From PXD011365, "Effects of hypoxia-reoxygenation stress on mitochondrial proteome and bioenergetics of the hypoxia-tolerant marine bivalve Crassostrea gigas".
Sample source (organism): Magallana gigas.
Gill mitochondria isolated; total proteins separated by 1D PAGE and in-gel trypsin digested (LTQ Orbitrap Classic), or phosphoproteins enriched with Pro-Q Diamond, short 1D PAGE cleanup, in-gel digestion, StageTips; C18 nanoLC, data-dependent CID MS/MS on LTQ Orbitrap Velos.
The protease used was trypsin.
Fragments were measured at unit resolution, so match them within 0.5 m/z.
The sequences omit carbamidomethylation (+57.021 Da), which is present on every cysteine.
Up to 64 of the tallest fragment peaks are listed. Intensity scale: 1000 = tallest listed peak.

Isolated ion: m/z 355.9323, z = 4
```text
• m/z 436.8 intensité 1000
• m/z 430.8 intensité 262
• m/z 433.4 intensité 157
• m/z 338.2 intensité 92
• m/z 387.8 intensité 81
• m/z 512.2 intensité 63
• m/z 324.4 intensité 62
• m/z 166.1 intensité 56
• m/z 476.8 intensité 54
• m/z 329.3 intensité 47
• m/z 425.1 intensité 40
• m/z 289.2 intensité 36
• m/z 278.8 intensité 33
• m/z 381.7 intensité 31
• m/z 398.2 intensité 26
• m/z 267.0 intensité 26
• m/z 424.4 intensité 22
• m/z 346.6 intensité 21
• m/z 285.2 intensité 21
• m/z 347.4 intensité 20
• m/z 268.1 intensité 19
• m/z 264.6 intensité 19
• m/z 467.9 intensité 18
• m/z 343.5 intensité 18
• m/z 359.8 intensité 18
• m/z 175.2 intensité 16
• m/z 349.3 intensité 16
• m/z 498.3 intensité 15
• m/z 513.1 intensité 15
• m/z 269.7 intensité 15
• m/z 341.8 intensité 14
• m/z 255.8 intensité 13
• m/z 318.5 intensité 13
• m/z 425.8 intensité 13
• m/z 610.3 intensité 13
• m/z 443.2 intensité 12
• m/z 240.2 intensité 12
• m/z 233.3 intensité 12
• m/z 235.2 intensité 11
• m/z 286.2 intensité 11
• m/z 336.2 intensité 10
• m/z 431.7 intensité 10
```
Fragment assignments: y2++ = 166.1; y5++ = 324.4; y7++ = 433.4; y8++ = 476.8; y9++ = 512.2; y11+++ = 436.8; b3 = 398.2; b5++ = 278.8; b7++ or y10+++ = 387.8; y11-H2O+++ or b8++ = 430.8
Candidates, best first:
1. LFHASFASNDRR (almost certain)
Formula: C62H93N21O18 | Error: -0.5 ppm | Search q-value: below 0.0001 | Source protein: Enoyl-CoA hydratase, mitochondrial (A0A8W8ICD2) | Residues: 268-279 | Organism: Magallana gigas | Precursor neutral mass: 1419.700 Da | Order taken from the database: F2-H3, F6-A7, S8-D10